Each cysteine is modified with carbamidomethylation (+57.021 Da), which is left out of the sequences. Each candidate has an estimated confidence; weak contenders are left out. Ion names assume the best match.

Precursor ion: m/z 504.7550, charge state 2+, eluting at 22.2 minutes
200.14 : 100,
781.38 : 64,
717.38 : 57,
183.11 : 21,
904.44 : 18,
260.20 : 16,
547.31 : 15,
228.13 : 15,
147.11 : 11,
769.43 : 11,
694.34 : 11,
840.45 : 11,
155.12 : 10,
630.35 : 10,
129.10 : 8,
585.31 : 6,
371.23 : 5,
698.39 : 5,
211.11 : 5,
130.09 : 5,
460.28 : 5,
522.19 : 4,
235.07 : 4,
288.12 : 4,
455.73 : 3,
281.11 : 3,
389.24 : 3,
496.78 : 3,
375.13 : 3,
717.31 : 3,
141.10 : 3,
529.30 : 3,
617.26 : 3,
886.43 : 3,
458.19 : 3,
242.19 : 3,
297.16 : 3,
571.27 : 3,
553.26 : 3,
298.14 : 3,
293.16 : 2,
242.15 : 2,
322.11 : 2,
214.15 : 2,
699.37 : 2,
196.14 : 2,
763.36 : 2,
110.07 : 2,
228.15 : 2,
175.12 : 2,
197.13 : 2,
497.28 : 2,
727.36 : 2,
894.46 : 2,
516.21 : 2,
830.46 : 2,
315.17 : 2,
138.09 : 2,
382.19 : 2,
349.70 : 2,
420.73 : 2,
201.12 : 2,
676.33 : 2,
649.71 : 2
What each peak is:
129.10 y1-H2O
130.09 y1-NH3
147.11 y1
183.11 internal-LS-H2O
200.14 a2
201.12 internal-LS
211.11 b2-NH3
228.13 b2
235.07 internal-SM[+15.9949]
242.19 y2-H2O
260.20 y2
288.12 internal-SAE
297.16 b3-H2O
298.14 b3-NH3
315.17 b3
322.11 internal-SM[+15.9949]S
371.23 y3-H2O
382.19 y7-H2O^2+
389.24 y3
460.28 y4
529.30 y5-H2O
547.31 y5
630.35 y6-CH4SO
694.34 y6
717.38 y7-CH4SO
763.36 y7-H2O
781.38 y7
830.46 y8-CH4SO
894.46 y8
Likeliest peptide: NLSM[+15.9949]SAELK, probability 99%
Mods: oxidation on M4; Bonds covered: 8 of 8; Taxon: Flavobacterium johnsoniae; Precursor neutral mass: 1007.495 Da; Residues whose order the peaks leave open: none

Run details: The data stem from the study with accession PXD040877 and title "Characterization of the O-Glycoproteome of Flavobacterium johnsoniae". Sample organism: Flavobacterium johnsoniae UW101. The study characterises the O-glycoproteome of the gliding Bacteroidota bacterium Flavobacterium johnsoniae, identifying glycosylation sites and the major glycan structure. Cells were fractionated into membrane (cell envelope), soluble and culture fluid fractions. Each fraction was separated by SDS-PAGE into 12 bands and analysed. The sample: strain: UW101; extract: SDS-PAGE gel bands, trypsin digest. Cleavage enzyme: trypsin. Instrument | Orbitrap Fusion Lumos.